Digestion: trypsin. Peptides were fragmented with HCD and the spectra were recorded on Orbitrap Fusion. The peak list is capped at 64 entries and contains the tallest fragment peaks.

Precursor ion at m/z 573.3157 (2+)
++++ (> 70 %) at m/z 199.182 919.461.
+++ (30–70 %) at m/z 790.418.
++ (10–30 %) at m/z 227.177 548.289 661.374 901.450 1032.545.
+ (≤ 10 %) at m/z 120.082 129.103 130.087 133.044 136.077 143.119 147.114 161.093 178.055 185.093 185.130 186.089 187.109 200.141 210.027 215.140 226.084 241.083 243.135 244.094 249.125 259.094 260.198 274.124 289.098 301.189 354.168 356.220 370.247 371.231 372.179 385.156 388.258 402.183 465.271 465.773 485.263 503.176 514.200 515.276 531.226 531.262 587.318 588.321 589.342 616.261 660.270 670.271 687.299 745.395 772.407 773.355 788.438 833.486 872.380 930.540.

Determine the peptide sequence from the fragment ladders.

Neutral mass 1144.617 Da (precursor m/z 573.3157, 2+).

Beginning at water plus a proton (19.018), read the y ions from the C-terminus:
y1 147.114: +128.096 = K
y2 260.198: +113.084 = L/I
y3 388.258: +128.060 = Q
y4 548.289: +160.031 = C(+57.02)
y5 661.374: +113.085 = L/I
y6 790.418: +129.044 = E
y7 919.461: +129.043 = E
y8 1032.545: +113.084 = L/I
Last y ion to whole peptide (MH+): 113.08 = L/I

b series | from N-terminus | start H+ (1.007):
b2 227.177: +226.170 = a gap consistent with L/I + L/I
b3 356.220: +129.043 = E
b4 485.263: +129.043 = E

The matched peptide reads LLEEIC[Carbamidomethyl]QIK and has a calculated mass of 1144.616 Da. The masses do not tell L from I, so that choice is not read from the ladders.

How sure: very strong, 99%
Interpreted peaks:
129.103,y1-H2O
130.087,y1-NH3
133.044,imm C(cam)
147.114,y1
199.182,a2
215.140,int LE-CO
227.177,b2
241.083,int EE-H2O
243.135,int LE
259.094,int EE
260.198,y2
274.124,int IC[Carbamidomethyl]
289.098,int C[Carbamidomethyl]Q
354.168,int LEE-H2O
356.220,b3
370.247,y3-H2O
371.231,y3-NH3
372.179,int LEE
388.258,y3
402.183,int IC[Carbamidomethyl]Q
485.263,b4
531.226,int EIC[Carbamidomethyl]Q
531.262,y4-NH3
548.289,y4
661.374,y5
772.407,y6-H2O
790.418,y6
901.450,y7-H2O
919.461,y7
1032.545,y8